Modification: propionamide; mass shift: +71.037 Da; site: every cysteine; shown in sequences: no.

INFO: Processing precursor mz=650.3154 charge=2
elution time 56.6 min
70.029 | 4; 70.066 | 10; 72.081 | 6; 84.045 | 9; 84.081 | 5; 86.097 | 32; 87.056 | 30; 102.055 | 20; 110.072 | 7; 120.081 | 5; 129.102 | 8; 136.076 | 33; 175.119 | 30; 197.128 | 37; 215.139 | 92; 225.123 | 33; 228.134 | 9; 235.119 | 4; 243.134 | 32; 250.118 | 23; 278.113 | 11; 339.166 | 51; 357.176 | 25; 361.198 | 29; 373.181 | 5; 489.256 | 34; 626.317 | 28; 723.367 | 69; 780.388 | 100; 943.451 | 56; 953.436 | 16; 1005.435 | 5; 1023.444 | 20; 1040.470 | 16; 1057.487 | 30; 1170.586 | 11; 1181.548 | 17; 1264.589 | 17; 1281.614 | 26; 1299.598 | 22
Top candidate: ELNYGPHQWR
Assignment confidence: near certain, 99%
Also possible: n/a
Mods: none | Theoretical neutral mass: 1298.6156 Da | Error: +0.5 ppm | Neutral mass: 1298.616 Da
Peak labels: y1 at 175.119 | y2 at 361.198 | y3 at 489.256 | y4 at 626.317 | y5 at 723.367 | y6 at 780.388 | y7 at 943.451 | y8 at 1057.487 | y9 at 1170.586 | b2 at 243.134 | b3 at 357.176 | y8-NH3 at 1040.470 | b2-H2O at 225.123 | b3-H2O at 339.166 | a1 at 102.055 | a2 at 215.139 | internal LN at 228.134 | internal PH at 235.119 | internal NY-CO at 250.118 | internal NY at 278.113 | imm. P at 70.066 | imm. E-H2O at 84.045 | imm. L/I at 86.097 | imm. N at 87.056 | imm. H at 110.072 | imm. Y at 136.076

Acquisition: Organism(s): Homo sapiens. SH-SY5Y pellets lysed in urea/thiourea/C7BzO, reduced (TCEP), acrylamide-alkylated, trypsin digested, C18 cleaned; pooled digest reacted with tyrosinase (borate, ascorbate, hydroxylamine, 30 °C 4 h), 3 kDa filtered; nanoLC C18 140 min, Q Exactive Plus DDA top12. Recorded for this sample: strain: SH-SY5Y; material: cell lysate tryptic digest (pooled, untreated cells); treatment: tyrosinase conversion; dose: tyrosinase:peptide 1:1. Digestion enzyme: trypsin.